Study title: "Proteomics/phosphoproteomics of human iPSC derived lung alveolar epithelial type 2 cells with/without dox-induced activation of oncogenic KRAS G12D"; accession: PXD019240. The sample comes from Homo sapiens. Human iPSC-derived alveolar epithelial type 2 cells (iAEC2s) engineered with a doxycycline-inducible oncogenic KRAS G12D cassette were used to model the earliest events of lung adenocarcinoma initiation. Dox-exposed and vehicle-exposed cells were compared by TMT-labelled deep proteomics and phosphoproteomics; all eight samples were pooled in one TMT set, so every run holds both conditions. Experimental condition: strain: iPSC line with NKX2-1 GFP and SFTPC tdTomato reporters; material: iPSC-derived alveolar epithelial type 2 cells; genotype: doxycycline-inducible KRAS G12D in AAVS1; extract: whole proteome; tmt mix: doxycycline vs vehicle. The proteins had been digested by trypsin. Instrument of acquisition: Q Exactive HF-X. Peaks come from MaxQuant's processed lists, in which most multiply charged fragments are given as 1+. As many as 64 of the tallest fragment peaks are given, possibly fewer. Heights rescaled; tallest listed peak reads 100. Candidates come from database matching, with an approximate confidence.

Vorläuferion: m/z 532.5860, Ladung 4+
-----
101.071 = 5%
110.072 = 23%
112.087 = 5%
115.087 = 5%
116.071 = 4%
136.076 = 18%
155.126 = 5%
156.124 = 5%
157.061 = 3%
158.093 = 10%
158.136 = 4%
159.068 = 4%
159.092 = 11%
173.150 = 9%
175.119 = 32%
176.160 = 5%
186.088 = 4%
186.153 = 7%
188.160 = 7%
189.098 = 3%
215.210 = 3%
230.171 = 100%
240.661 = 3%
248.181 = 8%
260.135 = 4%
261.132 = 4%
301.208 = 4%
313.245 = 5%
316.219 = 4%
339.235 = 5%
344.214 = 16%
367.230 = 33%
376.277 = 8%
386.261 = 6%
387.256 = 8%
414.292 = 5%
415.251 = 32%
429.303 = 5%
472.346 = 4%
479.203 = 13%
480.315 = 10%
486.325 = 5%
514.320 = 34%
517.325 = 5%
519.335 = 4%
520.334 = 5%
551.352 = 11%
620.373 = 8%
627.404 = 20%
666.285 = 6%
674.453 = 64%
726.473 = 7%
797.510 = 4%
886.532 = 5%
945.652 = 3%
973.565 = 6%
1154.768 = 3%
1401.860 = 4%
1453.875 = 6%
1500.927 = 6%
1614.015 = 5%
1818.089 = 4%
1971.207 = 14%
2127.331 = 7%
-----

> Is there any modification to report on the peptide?
Yes - a TMT 6/10/11-plex tag on the N-terminus, a TMT 6/10/11-plex tag on K7 and a TMT 6/10/11-plex tag on K13.

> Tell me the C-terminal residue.
Arginine, symbol R.

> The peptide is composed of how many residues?
14 residues.

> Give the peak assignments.
112.087 [imm(R-NH3)]; 158.093 [y1-NH3]; 175.119 [y1]; 230.171 [cleaved tag]; 316.219 [a1]; 344.214 [b1]; 387.256 [a2]; 415.251 [b2]; 486.325 [a3]; 514.320 [b3]; 627.404 [b4]; 674.453 [y4]; 726.473 [b5]; 797.510 [b6]; 886.532 [y6]; 973.565 [y7]; 1154.768 [b7]; 1401.860 [y9]; 1453.875 [b10]; 1500.927 [y10]; 1614.015 [y11]; 2127.331 [p]

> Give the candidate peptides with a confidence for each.
[TMT6plex]-NAVIVAK[TMT6plex]SPDAAK[TMT6plex]R
Confidence in the match: firm, 99%

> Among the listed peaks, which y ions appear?
y1, y4, y6, y7, y9, y10 and y11.

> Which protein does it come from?
Phosphoribosyl pyrophosphate synthase-associated protein 1 (PRPSAP1, Q14558), residues 170 to 183.